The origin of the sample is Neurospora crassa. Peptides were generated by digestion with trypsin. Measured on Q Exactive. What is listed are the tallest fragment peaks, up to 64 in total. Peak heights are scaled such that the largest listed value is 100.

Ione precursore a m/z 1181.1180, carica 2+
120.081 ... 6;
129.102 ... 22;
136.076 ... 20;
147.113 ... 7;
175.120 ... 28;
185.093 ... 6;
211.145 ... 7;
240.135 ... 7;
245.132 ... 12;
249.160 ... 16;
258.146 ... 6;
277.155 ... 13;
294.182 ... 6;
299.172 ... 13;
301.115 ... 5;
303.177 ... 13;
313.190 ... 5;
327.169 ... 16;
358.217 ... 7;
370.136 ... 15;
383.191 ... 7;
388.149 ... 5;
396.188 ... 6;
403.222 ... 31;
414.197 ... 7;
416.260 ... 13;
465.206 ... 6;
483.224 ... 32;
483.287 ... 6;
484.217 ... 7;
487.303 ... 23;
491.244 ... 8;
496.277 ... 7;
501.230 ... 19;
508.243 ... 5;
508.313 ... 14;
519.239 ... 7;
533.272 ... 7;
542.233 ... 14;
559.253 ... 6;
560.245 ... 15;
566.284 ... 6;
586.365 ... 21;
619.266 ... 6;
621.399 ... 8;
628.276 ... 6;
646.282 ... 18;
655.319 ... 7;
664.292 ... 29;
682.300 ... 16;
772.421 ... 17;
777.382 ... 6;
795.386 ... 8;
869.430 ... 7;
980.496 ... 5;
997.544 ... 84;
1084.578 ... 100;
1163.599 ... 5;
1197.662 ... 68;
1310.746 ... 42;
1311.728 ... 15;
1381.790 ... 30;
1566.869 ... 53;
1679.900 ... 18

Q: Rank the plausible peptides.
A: SSSGSLYIGQAIISPQGEVALQR (0.99)

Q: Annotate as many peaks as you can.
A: 136.076 is Imm-Y, 175.120 is y1, 185.093 is int SP, 240.135 is int GSL-H2O, 249.160 is int LY-CO, 258.146 is int GSL, 277.155 is int LY, 299.172 is int IGQ, 301.115 is b4-H2O, 303.177 is y2, 313.190 is int QAI, 388.149 is b5-H2O, 414.197 is int QGEV, 416.260 is y3, 487.303 is y4, 491.244 is a6, 501.230 is b6-H2O, 519.239 is b6, 586.365 is y5, 664.292 is b7-H2O, 682.300 is b7, 772.421 is y7, 777.382 is b8-H2O, 795.386 is b8, 997.544 is y9, 1084.578 is y10, 1197.662 is y11, 1310.746 is y12, 1381.790 is y13, 1566.869 is y15